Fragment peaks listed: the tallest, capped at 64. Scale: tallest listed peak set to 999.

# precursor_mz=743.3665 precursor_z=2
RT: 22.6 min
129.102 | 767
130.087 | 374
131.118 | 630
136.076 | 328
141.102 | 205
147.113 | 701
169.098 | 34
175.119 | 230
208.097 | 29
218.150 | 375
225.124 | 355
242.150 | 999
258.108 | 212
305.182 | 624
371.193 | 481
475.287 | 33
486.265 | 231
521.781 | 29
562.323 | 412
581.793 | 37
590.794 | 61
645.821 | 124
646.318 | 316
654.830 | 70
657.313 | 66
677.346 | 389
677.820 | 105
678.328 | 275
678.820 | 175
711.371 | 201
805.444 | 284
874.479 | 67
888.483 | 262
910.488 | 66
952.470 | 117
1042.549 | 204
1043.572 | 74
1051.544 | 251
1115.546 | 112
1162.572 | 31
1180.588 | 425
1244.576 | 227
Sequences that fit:
#1 IQEYM(ox)KDSGISAK, near certain
PTMs: oxidation on M5
Error: +0.2 ppm
Explained intensity: 73%
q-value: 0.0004
From protein: Stress-induced protein sti1 (LMXM_08_1110, E9AMI1)
Protein's organism: Leishmania mexicana
Neutral mass: 1484.718 Da
Order not fixed by the main ion series: I1-Q2, G9-I10
Peak identities:
y1-H2O: 129.102
y1-NH3: 130.087
imm Y: 136.076
y1: 147.113
y2: 218.150
b2-NH3: 225.124
b2: 242.150
int(QE): 258.108
y3: 305.182
b3: 371.193
y5: 475.287
y6: 562.323
y7: 677.346
y12-H2O(2+): 677.820
p-CH4SO(2+): 711.371
y8: 805.444
y9-CH4SO: 888.483
y9: 952.470
y10-CH4SO: 1051.544
y10: 1115.546
y11-CH4SO: 1180.588
y11: 1244.576

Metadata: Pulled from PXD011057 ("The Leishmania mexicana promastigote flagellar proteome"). Organism: Leishmania mexicana MHOM/GT/2001/U1103. Conditions of this sample: run type: fraction series; time: promastigote stage; material: deflagellated cell bodies; extract: detergent-soluble (1% octylglucoside supernatant); fraction: gel slice 3. The proteins were cleaved with trypsin. Instrument used: Q Exactive.